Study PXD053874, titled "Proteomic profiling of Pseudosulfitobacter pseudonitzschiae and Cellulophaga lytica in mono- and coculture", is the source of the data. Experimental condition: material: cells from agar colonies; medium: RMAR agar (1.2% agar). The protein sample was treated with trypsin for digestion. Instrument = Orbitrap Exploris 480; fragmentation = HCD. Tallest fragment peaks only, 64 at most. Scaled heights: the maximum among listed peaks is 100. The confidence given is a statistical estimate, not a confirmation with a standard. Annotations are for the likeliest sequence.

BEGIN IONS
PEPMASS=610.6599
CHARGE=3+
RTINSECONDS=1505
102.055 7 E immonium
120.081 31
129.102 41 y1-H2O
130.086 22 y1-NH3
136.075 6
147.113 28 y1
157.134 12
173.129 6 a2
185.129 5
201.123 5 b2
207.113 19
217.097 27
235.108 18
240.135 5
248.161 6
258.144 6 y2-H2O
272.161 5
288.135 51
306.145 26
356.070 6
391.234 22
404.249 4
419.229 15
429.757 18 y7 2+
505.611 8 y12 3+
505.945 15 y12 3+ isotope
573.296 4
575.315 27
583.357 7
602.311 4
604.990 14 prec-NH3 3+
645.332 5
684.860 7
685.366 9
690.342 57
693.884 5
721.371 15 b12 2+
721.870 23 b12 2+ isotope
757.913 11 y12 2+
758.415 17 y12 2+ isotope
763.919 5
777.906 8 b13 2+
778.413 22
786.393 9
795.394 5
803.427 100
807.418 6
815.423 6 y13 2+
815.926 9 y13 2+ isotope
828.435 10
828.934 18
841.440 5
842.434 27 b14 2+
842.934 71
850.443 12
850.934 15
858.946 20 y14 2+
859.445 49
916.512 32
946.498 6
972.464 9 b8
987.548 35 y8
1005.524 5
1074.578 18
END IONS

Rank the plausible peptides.
1) ISDERLEEARLELEK [very strong, 99%]